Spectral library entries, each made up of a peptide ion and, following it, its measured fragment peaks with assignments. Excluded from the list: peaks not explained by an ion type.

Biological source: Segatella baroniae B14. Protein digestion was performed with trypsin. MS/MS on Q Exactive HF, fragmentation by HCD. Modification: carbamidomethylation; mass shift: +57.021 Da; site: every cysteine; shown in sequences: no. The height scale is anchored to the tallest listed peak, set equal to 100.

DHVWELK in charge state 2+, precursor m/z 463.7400
72.0814 [42.8] "imm(V)"
84.0449 [19.5] "imm(E-H2O)"
84.0813 [40.8] "imm(K-NH3)"
86.0969 [100.0] "imm(L/I)"
88.0398 [10.0] "a1"
101.1077 [3.0] "imm(K)"
102.0553 [4.6] "imm(E)"
110.0716 [36.2] "imm(H)"
129.1023 [57.9] "y1-H2O"
130.0863 [39.4] "y1-NH3"
147.1127 [59.2] "y1"
159.0916 [7.6] "imm(W)"
209.1396 [5.1] "internal-HV-CO"
225.0982 [22.2] "a2"
235.0825 [11.2] "b2-H2O"
237.1343 [7.9] "internal-HV"
242.1862 [6.1] "y2-H2O"
253.0928 [96.7] "b2"
260.1966 [41.6] "y2"
286.1555 [9.4] "internal-VW"
316.1291 [7.7] "internal-WE"
334.1479 [6.8] "b5++"
352.1609 [34.5] "b3"
371.2288 [7.2] "y3-H2O"
389.2400 [5.3] "y3"
406.2270 [11.8] "y6++"
415.1975 [11.4] "internal-VWE"
454.7365 [5.0] "precursor-H2O++"
538.2369 [6.6] "b4"
575.3183 [13.8] "y4"
649.2713 [3.7] "b5-H2O"
667.2826 [12.6] "b5"
674.3861 [14.8] "y5"
Probability: 99%